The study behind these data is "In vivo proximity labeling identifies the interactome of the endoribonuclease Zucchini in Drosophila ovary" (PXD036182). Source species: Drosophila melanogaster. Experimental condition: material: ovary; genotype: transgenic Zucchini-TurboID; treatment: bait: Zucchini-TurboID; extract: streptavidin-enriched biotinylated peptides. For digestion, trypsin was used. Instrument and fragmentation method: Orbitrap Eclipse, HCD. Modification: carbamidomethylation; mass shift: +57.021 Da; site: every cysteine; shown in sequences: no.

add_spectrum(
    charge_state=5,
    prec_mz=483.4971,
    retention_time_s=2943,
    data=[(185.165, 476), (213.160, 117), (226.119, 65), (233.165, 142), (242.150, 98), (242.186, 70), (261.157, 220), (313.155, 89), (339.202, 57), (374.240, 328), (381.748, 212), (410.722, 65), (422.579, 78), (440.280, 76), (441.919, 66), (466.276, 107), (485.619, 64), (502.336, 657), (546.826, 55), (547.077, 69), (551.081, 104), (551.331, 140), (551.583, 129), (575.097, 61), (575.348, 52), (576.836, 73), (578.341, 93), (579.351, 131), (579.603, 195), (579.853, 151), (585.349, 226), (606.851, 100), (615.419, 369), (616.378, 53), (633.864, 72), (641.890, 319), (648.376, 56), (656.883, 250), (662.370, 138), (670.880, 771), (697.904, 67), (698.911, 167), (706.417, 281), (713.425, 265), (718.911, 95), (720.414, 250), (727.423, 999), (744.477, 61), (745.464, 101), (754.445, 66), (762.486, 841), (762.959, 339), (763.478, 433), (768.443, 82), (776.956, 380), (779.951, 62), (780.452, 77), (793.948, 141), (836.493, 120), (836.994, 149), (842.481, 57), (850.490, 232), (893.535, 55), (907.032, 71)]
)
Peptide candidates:
#1 VLQLFRLRQINNGVFIKLNK | 90%
Calculated mass: 2412.4482 Da; Precursor error: +0.4 ppm; Share of listed intensity explained: 33%; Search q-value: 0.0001; Measured neutral mass: 2412.449 Da
Interpreted peaks: 762.486 is y6; 502.336 is y4; 185.165 is a2; 776.956 is b13^2; 615.419 is y5; 374.240 is y3; 261.157 is y2; 381.748 is y6^2; 551.331 is b14^3; 213.160 is b2; 745.464 is y6-NH3; 768.443 is b13-NH3^2